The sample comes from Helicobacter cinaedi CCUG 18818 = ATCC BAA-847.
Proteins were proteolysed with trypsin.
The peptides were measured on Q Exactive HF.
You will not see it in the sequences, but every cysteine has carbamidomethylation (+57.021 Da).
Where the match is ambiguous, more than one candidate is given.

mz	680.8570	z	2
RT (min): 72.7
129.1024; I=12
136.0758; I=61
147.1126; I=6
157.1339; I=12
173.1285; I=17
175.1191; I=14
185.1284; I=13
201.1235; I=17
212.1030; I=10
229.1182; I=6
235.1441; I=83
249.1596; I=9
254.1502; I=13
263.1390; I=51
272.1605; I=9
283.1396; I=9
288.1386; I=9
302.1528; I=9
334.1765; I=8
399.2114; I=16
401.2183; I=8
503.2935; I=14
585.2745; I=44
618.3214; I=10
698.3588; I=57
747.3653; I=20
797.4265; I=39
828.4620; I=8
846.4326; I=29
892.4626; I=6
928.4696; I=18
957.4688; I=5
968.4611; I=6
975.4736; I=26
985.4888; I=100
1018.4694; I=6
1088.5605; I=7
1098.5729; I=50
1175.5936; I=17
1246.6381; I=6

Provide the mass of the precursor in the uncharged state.
1359.699 Da, from (m/z − 1.00728) × 2.

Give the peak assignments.
m/z 136.0758: Imm-Y
m/z 175.1191: y1
m/z 235.1441: a2
m/z 263.1390: b2
m/z 288.1386: GMV internal
m/z 302.1528: IGM internal
m/z 334.1765: YIG internal
m/z 399.2114: y3
m/z 585.2745: y5
m/z 698.3588: y6
m/z 797.4265: y7
m/z 928.4696: y8
m/z 968.4611: y9-NH3
m/z 985.4888: y9
m/z 1098.5729: y10

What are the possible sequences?
VYIGMVIGEHSR
Assignment confidence: 99%
Not ruled out: none in contention

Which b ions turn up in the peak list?
b2.

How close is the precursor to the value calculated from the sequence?
Expected m/z 680.8557; deviation +1.9 ppm.

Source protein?
Large ribosomal subunit assembly factor BipA (bipA, A0AAI8QGU6), residues 515 to 526; the same sequence is also encoded elsewhere (other genes: 1).